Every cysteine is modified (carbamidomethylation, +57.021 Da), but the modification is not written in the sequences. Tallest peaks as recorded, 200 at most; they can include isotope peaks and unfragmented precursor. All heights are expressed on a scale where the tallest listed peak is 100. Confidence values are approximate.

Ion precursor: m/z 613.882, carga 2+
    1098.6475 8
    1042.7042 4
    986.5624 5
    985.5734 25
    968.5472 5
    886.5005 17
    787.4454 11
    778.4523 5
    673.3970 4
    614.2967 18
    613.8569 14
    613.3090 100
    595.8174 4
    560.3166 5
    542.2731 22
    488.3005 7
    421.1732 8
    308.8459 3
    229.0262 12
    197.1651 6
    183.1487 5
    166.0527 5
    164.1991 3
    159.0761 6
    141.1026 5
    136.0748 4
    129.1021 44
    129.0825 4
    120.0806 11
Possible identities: {"KIVVNLTGRLN": "confident"}
Modified residues: none | Calculated mass: 1225.7507 Da | Share of listed intensity explained: 20% | Bond coverage: 6 of 10 | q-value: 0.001 | Protein: Small ribosomal subunit protein uS8 (RPS15A, P62244) | Protein positions: 60-70 | Precursor neutral mass: 1225.749 Da | Order taken from the database: T7-N11
Fragment assignments: y5 = 560.3166, y6 = 673.3970, y7 = 787.4454, y8 = 886.5005, y9-NH3 = 968.5472, y9 = 985.5734, y10 = 1098.6475

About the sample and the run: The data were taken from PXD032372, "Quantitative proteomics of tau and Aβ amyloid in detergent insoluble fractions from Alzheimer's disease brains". Biological source: Homo sapiens. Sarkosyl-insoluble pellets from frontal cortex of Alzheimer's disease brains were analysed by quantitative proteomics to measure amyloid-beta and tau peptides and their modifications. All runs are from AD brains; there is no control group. Recorded for this sample: material: frontal cortex; clinical group: Alzheimer's disease. The peptides come from proteins digested with Lys-N. Spectra were recorded on Orbitrap Eclipse using HCD fragmentation.